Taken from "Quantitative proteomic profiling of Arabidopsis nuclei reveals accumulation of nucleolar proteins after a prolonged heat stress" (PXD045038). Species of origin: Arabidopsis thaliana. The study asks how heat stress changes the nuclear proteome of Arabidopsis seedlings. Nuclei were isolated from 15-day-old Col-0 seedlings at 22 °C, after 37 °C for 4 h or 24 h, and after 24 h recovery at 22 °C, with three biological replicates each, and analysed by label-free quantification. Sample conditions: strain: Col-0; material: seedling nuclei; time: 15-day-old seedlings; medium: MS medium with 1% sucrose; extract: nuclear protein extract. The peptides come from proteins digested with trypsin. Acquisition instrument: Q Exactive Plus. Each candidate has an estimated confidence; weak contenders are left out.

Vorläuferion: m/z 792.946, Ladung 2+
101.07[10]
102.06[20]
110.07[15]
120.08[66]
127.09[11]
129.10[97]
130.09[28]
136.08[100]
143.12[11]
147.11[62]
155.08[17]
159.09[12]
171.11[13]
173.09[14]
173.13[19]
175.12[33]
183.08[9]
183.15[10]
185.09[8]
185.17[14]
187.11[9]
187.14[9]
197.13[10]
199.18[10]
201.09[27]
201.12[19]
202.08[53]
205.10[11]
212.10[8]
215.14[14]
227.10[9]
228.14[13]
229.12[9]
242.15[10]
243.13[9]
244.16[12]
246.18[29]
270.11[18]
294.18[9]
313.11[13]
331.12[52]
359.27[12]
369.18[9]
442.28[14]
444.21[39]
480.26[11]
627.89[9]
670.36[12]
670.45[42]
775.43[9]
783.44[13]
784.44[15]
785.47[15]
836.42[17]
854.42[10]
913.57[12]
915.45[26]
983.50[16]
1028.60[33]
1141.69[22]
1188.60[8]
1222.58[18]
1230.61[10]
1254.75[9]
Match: NSELIDKDPLTLVK, 0.99
PTMs: none
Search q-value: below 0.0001
Neutral mass: 1583.877 Da
Ions assigned: 102.06 imm(E) | 129.10 y1-H2O+ | 130.09 y1-NH3+ | 147.11 y1+ | 202.08 b2+ | 246.18 y2+ | 313.11 b3-H2O+ | 331.12 b3+ | 359.27 y3+ | 444.21 b4+ | 627.89 y11++ | 670.36 b12++ | 670.45 y6+ | 784.44 parent-NH3++ | 785.47 y7+ | 913.57 y8+ | 915.45 b8+ | 1028.60 y9+ | 1141.69 y10+ | 1254.75 y11+